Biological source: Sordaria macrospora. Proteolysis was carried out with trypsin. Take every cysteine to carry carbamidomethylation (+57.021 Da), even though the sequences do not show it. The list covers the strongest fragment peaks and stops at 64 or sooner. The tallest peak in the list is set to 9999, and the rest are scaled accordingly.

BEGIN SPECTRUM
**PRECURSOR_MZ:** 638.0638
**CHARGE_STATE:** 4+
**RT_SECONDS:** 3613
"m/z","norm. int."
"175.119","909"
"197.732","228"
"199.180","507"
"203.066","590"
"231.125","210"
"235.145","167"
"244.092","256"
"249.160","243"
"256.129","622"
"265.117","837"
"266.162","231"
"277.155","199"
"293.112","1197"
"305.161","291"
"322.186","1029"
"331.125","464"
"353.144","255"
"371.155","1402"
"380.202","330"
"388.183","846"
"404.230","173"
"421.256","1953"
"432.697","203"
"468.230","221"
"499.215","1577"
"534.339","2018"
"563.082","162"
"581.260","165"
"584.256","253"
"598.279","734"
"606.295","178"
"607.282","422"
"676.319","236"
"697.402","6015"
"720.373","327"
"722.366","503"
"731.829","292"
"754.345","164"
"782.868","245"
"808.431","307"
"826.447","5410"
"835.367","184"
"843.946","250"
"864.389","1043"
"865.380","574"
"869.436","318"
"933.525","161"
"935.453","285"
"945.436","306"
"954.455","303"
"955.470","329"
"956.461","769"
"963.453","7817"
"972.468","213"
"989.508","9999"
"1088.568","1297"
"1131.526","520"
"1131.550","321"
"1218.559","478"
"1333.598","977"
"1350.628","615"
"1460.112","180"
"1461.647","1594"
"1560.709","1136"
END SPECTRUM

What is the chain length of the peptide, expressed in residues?
Peptide length = 21 residues.

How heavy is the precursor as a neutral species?
The expression (m/z − 1.00728) × 4 evaluates to 2548.226 Da.

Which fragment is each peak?
175.119 (y1), 322.186 (y2), 421.256 (y3), 534.339 (y4), 697.402 (y5), 826.447 (y6), 989.508 (y7), 1088.568 (y8), 972.468 (y16²⁺), 266.162 (b2), 380.202 (b3), 606.295 (b5), 864.389 (b7), 432.697 (b7²⁺), 963.453 (b8), 1131.550 (b10), 1218.559 (b11), 1333.598 (b12), 1461.647 (b13), 1560.709 (b14), 305.161 (y2-NH3), 404.230 (y3-NH3), 808.431 (y6-H2O), 945.436 (b8-H2O), 935.453 (a8), 203.066 (int(SD)), 244.092 (int(DQ)), 249.160 (int(YI-CO)), 256.129 (int(PAS)), 265.117 (int(YE-CO)), 277.155 (int(YI)), 293.112 (int(YE)), 331.125 (int(SDQ)), 371.155 (int(PASD)), 499.215 (int(PASDQ)), 584.256 (int(PEEEV)), 598.279 (int(PASDQV))

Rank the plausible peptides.
- KHNPEEEVPASDQVYEYIVFR (99%)

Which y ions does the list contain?
y1, y2, y3, y4, y5, y6, y7, y8 and y16.

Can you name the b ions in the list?
b2, b3, b5, b7, b8, b10, b11, b12, b13 and b14.

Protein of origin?
Uncharacterized protein (SMACR_08244, A0A8S8ZPA0), residues 47 to 67.